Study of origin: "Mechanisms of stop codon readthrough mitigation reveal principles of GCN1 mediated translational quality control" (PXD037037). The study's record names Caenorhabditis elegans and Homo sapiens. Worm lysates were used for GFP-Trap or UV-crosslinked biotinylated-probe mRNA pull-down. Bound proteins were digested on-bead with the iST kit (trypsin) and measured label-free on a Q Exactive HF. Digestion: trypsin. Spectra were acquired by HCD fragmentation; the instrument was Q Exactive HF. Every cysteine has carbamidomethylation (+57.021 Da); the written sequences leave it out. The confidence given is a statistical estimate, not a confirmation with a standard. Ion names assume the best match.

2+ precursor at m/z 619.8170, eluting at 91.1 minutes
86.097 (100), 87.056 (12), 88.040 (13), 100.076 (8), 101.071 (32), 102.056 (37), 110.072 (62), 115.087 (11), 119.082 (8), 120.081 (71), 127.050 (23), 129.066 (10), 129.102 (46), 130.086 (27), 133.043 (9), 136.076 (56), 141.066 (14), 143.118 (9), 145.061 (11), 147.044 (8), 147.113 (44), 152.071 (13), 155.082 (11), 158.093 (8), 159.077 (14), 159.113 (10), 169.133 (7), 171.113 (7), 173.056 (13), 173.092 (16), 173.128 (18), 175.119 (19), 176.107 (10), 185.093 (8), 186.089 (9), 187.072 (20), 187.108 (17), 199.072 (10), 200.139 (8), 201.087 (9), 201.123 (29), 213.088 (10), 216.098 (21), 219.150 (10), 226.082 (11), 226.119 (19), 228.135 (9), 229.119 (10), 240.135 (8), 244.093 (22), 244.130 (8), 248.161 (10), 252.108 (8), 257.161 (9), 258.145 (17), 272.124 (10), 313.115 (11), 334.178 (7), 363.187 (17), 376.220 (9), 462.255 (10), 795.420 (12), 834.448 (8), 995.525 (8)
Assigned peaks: y1 (147.113), y3 (363.187), y4 (462.255), y7 (795.420), b2 (244.093), y1-H2O (129.102), y1-NH3 (130.086), y2-H2O (244.130), b2-H2O (226.082), b3-H2O (313.115), a1 (87.056), a2 (216.098), SFV internal (334.178), L/I immonium (86.097), D immonium (88.040), E immonium (102.056), F immonium (120.081)
Best candidate: NESISFVVTDK [99%]
Mods: none; Chemical formula: C54H87N13O20; Error: +0.3 ppm; Explained intensity: 42%; Backbone bonds with an ion: 5 of 10; Measured neutral mass: 1237.619 Da; Order not fixed by the main ion series: N1-E2, S3-I4, S5-V7, T9-D10